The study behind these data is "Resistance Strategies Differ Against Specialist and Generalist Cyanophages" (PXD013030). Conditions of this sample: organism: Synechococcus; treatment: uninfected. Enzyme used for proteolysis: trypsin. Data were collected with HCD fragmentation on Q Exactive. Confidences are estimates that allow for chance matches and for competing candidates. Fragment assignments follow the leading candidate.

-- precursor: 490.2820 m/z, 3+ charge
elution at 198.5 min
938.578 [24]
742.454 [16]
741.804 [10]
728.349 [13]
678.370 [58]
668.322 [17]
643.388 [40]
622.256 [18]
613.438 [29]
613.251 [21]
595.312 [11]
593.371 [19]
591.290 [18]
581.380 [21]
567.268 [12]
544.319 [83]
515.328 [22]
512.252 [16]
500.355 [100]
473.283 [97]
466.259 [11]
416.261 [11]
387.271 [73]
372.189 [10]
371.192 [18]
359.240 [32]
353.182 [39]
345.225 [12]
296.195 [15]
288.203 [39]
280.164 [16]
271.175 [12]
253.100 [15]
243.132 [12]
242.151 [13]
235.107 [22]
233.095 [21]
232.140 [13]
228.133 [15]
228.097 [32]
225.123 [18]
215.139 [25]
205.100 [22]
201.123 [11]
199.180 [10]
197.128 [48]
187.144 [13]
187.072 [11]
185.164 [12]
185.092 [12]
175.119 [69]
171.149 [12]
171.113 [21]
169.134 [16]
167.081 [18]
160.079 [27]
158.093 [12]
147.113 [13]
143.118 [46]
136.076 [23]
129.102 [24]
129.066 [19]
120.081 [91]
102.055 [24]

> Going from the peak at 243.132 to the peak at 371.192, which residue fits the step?
Gap: 128.060 | Match: glutamine (Q) | Residue mass: 128.059

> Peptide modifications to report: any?
None.

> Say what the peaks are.
102.055,a1
158.093,y1-NH3
175.119,y1
215.139,a2
225.123,b2-H2O
243.132,b2
271.175,y2-NH3
288.203,y2
353.182,b3-H2O
371.192,b3
387.271,y3
500.355,y4
595.312,b5-H2O
613.438,y5
728.349,b6

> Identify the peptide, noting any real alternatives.
ELQLEDQLLVLR
Estimated confidence: high

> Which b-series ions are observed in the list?
b2, b3 and b6.

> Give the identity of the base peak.
m/z 500.355 is assigned as y4, that is, the last 4 residues (LVLR), charge 1+.